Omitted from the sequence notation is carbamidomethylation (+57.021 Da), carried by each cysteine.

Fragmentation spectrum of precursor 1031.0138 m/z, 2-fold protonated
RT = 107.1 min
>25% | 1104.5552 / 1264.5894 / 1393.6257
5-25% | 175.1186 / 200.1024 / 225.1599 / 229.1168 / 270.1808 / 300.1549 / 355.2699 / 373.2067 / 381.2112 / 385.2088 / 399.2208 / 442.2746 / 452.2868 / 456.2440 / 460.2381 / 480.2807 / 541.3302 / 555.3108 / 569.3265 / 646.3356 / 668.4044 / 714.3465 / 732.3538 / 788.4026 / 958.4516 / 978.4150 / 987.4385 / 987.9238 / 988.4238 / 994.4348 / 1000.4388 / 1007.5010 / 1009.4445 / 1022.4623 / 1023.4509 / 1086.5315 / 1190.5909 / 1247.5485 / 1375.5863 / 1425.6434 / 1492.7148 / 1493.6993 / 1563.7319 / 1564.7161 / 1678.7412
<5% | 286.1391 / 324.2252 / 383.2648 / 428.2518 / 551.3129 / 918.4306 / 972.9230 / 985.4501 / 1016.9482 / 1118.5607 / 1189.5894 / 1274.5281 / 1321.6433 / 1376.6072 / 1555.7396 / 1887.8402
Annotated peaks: y3+ +PEK at 373.2067 | y4+ +S at 460.2381 | y6+ +SV at 646.3356 | y9+ +PTY at 1007.5010 | y10+ +P at 1104.5552 | y11+ +C at 1264.5894 | y12+ +E at 1393.6257 | y14+ +AV at 1563.7319 | y15+ +D at 1678.7412 | b3+ +LGV at 270.1808 | b4+ +L at 383.2648 | b6+ +DA at 569.3265 | y11-NH3+ at 1247.5485 | y12-NH3+ at 1376.6072 | b5-H2O+ at 480.2807 | b6-H2O+ at 551.3129 | a4+ at 355.2699 | a6+ at 541.3302 | internal-LD at 229.1168 | internal-DAV at 286.1391 | internal-LDA at 300.1549 | internal-GVLD at 385.2088 | internal-VLDA at 399.2208
Peptide candidates:
- LGVLDAVECPPTYSVSPEK 0.99
Elemental formula: C91H145N21O31S | Theoretical neutral mass: 2060.0136 Da | Mass error: -0.3 ppm | Backbone bonds with an ion: 11 of 18 | Measured neutral mass: 2060.013 Da

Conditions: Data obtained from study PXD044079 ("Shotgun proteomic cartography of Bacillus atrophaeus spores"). The specimen is from Bacillus atrophaeus ATCC 9372. Conditions of this sample: strain: ATCC 9372; material: spores; extract: SDS-PAGE single band, trypsin digest. Protease for the digest: trypsin. The instrument used was Q Exactive HF.